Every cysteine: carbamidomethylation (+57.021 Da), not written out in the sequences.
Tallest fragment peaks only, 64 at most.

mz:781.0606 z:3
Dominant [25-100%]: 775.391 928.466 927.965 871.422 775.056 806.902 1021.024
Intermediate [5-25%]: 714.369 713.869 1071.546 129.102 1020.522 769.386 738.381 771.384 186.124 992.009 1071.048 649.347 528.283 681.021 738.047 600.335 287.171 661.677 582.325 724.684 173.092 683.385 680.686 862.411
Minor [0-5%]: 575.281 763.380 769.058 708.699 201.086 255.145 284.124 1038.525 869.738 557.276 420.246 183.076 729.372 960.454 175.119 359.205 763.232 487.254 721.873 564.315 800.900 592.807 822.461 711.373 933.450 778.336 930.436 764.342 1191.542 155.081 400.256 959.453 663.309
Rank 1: EATGKLEADELESERGPAVSPR - firm
Mods: none
Calculated monoisotopic mass: 2340.1557 Da
Precursor mass error: +1.8 ppm
Share of listed intensity explained: 88%
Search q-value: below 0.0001
From protein: MAG1 (MAG1, S8F4K6)
Position in protein: 226-247
Protein's organism: Toxoplasma gondii
Residues whose order the peaks leave open: S13-E14, G16-V19, S20-P21
Fragment matches:
175.119: y1
359.205: y3
683.385: y7
420.246: y8^2
528.283: y10^2
592.807: y11^2
649.347: y12^2
713.869: y13^2
771.384: y14^2
806.902: y15^2
871.422: y16^2
927.965: y17^2
992.009: y18^2
1020.522: y19^2
680.686: y19^3
1071.048: y20^2
714.369: y20^3
738.047: y21^3
201.086: b2
487.254: b5
600.335: b6
729.372: b7
255.145: y2-NH3
822.461: y8-NH3
1038.525: y10-NH3
862.411: y16-H2O^2
183.076: b2-H2O
284.124: b3-H2O
582.325: b6-H2O
711.373: b7-H2O
933.450: b18-H2O^2
173.092: a2
775.056: precursor-H2O^3
775.391: precursor-NH3^3
155.081: int(GP)
186.124: int(GK)
287.171: int(TGK)
400.256: int(TGKL)
681.021: y19^3+i
738.381: y21^3+i
928.466: y17^2+i
1021.024: y19^2+i
1071.546: y20^2+i

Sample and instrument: The sample was obtained from Toxoplasma gondii ME49. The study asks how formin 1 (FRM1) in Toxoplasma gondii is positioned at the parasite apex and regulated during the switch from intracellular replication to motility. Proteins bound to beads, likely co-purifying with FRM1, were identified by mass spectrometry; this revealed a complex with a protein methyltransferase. Experimental condition: strain: ME49; extract: in-gel tryptic digest. Protein digestion was performed with trypsin. Instrument for these spectra: Orbitrap Eclipse.